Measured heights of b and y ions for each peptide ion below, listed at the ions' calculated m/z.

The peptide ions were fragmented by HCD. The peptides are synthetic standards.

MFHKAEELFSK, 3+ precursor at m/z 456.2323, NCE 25
    147.113  6.0 (y1)
    234.145  9.0 (y2)
    279.116  7.0 (b2)
    308.157  1.0 (b5(2+))
    372.679  3.0 (b6(2+))
    381.213  8.0 (y3)
    416.175  3.0 (b3)
    437.200  3.0 (b7(2+))
    476.261  10.0 (y8(2+))
    493.742  4.0 (b8(2+))
    494.297  6.0 (y4)
    544.270  1.0 (b4)
    544.790  100.0 (y9(2+))
    567.276  3.0 (b9(2+))
    610.792  2.0 (b10(2+))
    618.325  74.0 (y10(2+))
    623.340  5.0 (y5)
    752.383  3.0 (y6)
    823.420  10.0 (y7)
    873.392  1.0 (b7)
    951.515  8.0 (y8)
    986.476  2.0 (b8)

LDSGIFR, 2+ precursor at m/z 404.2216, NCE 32
    175.119  14.0 (y1)
    229.118  21.0 (b2)
    322.187  11.0 (y2)
    373.172  2.0 (b4)
    435.271  5.0 (y3)
    492.293  17.0 (y4)
    579.325  100.0 (y5)
    694.352  66.0 (y6)

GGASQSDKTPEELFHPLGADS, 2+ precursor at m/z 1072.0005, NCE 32
    186.087  6.0 (b3)
    221.077  4.0 (y2)
    273.119  8.0 (b4)
    349.135  4.0 (y4)
    401.178  7.0 (b5)
    462.219  6.0 (y5)
    488.210  4.0 (b6)
    559.272  100.0 (y6)
    594.262  4.0 (b12(2+))
    603.237  8.0 (b7)
    650.804  3.0 (b13(2+))
    656.314  1.0 (y12(2+))
    696.331  21.0 (y7)
    731.332  10.0 (b8)
    770.886  2.0 (y14(2+))
    792.868  14.0 (b15(2+))
    828.399  1.0 (y15(2+))
    832.380  43.0 (b9)
    841.394  6.0 (b16(2+))
    843.400  7.0 (y8)
    871.915  2.0 (y16(2+))
    897.936  10.0 (b17(2+))
    926.447  6.0 (b18(2+))
    956.484  7.0 (y9)
    961.966  7.0 (b19(2+))
    979.461  3.0 (y18(2+))
    1014.979  2.0 (y19(2+))
    1019.479  17.0 (b20(2+))
    1058.475  4.0 (b11)
    1085.526  3.0 (y10)
    1187.517  5.0 (b12)
    1214.569  2.0 (y11)
    1300.602  5.0 (b13)
    1311.622  43.0 (y12)
    1412.669  16.0 (y13)
    1447.670  16.0 (b14)
    1540.764  9.0 (y14)
    1584.729  34.0 (b15)
    1655.791  3.0 (y15)
    1742.823  6.0 (y16)

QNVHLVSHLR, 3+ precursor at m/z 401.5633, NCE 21
    175.119  10.0 (y1)
    213.135  12.0 (y3(2+))
    243.109  8.0 (b2)
    256.651  19.0 (y4(2+))
    288.203  20.0 (y2)
    296.664  9.0 (b5(2+))
    306.185  16.0 (y5(2+))
    342.177  2.0 (b3)
    346.198  7.0 (b6(2+))
    362.727  34.0 (y6(2+))
    389.714  1.0 (b7(2+))
    425.262  23.0 (y3)
    431.256  61.0 (y7(2+))
    458.243  1.0 (b8(2+))
    479.236  15.0 (b4)
    480.791  35.0 (y8(2+))
    512.294  100.0 (y4)
    514.785  2.0 (b9(2+))
    537.812  34.0 (y9(2+))
    592.320  9.0 (b5)
    611.362  44.0 (y5)
    724.446  17.0 (y6)
    861.505  1.0 (y7)

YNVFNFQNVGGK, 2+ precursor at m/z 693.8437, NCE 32
    147.113  3.0 (y1)
    204.134  5.0 (y2)
    261.156  21.0 (y3)
    278.114  100.0 (b2)
    360.224  10.0 (y4)
    377.182  17.0 (b3)
    474.267  15.0 (y5)
    602.326  10.0 (y6)
    749.394  16.0 (y7)
    863.437  23.0 (y8)
    1010.505  30.0 (y9)
    1109.574  10.0 (y10)
    1223.617  2.0 (y11)